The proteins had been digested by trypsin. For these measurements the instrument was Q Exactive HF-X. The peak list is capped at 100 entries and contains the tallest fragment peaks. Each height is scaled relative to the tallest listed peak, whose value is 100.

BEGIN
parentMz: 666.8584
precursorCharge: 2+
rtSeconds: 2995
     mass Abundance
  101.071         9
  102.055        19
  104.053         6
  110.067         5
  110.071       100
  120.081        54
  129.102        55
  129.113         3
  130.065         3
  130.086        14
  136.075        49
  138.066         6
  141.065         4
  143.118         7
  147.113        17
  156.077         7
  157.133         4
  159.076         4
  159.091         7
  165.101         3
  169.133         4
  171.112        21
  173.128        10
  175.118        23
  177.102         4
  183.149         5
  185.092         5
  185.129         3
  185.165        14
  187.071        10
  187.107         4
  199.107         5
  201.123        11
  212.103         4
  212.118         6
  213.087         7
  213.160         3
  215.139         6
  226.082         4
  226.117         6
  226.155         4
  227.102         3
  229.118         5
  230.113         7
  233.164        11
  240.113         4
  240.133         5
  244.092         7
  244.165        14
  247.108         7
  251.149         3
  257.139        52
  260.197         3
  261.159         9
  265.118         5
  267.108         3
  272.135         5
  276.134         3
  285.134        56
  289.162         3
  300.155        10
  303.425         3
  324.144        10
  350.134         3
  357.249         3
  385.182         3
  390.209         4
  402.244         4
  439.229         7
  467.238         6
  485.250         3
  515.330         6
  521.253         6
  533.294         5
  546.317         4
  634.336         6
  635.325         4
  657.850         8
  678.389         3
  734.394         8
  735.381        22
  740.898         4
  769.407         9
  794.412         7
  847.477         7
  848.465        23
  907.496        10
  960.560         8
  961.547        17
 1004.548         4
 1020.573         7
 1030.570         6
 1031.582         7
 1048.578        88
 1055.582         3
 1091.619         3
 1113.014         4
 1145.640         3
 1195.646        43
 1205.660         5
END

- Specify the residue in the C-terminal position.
  Residue: arginine (R).

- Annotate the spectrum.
  y_1	175.118
y_2	289.162
y_3	390.209
y_4	521.253
y_5	634.336
y_6	735.381
y_7	848.465
y_8	961.547
y_9	1048.578
y_10	1195.646
b_2	285.134
b_4	485.250
y_2-NH3	272.135
y_9-H2O	1030.570
b_4-H2O	467.238
a_2	257.139
precursor-H2O(2+)	657.850
internal SL-CO	173.128
internal SL	201.123
internal LT	215.139
M immonium	104.053
H immonium	110.071
F immonium	120.081
R immonium	129.113
y_9-H2O iso1	1031.582

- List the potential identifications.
  HFSLLTIMTNR
Certainty: 99%

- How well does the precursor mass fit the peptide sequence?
  Taking 666.8583 as the calculated m/z, the error equals +0.2 ppm.

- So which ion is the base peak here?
  At m/z 110.071: H immonium, corresponding to the immonium ion of histidine.

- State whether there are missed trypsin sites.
  The peptide contains none.

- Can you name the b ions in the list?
  b2 and b4.